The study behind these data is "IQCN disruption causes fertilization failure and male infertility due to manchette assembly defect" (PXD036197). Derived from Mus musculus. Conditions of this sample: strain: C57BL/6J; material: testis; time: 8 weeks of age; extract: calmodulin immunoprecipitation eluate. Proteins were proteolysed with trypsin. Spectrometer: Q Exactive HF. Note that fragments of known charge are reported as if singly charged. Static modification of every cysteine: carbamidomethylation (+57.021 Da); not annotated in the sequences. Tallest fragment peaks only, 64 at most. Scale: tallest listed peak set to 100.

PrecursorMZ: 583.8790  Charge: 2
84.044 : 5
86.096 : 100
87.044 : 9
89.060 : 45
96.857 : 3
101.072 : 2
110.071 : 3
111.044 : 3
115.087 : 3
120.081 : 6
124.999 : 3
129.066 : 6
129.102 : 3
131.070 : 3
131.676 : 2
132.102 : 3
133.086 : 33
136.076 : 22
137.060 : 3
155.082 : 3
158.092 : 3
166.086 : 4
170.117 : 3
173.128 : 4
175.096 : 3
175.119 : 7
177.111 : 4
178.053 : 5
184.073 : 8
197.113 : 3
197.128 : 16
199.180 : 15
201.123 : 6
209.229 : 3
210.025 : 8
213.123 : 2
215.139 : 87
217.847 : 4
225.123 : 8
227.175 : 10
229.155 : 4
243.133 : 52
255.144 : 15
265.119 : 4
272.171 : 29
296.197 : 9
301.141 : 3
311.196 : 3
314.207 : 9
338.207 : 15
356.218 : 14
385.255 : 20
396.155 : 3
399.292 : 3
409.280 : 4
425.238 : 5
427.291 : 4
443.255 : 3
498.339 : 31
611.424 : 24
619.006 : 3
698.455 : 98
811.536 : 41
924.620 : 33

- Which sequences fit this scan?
  EILLSLLLPR
Estimated confidence: 99%

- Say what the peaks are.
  {"y1": 175.119, "y2": 272.171, "y3": 385.255, "y4": 498.339, "y5": 611.424, "y6": 698.455, "y7": 811.536, "y8": 924.620, "b2": 243.133, "b3": 356.218, "y1-NH3": 158.092, "y2-NH3": 255.144, "b2-H2O": 225.123, "b3-H2O": 338.207, "a2": 215.139, "int(LS-CO)": 173.128, "int(IL-CO)": 199.180, "int(LS)": 201.123, "int(IL)": 227.175, "int(LLS-H2O)": 296.197, "int(LLS)": 314.207, "int(ILLS)": 427.291, "imm. E-H2O": 84.044, "imm. L/I": 86.096}

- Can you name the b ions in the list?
  b2 and b3.